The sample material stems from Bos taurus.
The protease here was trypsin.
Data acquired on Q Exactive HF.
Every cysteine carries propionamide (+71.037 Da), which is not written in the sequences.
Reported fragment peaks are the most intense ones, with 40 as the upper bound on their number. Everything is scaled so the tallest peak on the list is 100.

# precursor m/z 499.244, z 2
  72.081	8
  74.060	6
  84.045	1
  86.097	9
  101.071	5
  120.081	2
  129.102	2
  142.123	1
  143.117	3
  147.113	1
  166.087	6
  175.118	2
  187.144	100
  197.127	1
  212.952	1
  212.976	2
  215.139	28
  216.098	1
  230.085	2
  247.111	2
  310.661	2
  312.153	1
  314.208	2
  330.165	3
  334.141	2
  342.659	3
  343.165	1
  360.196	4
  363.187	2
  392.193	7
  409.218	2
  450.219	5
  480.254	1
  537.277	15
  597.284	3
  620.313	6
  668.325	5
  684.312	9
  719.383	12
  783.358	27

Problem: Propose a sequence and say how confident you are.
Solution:
  TLDAFSSEK, very high

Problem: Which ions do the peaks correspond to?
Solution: 74.060 -> a1; 84.045 -> imm(E-H2O); 86.097 -> imm(L/I); 120.081 -> imm(F); 129.102 -> y1-H2O; 147.113 -> y1; 187.144 -> a2; 197.127 -> b2-H2O; 215.139 -> b2; 312.153 -> b3-H2O; 330.165 -> b3; 334.141 -> internal DAF; 363.187 -> y3; 450.219 -> y4; 597.284 -> y5; 668.325 -> y6; 783.358 -> y7

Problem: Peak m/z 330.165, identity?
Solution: m/z: 330.165 | Ion: b3 | Description: the first 3 residues (TLD), charge 1+

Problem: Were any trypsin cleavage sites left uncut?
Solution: None were missed.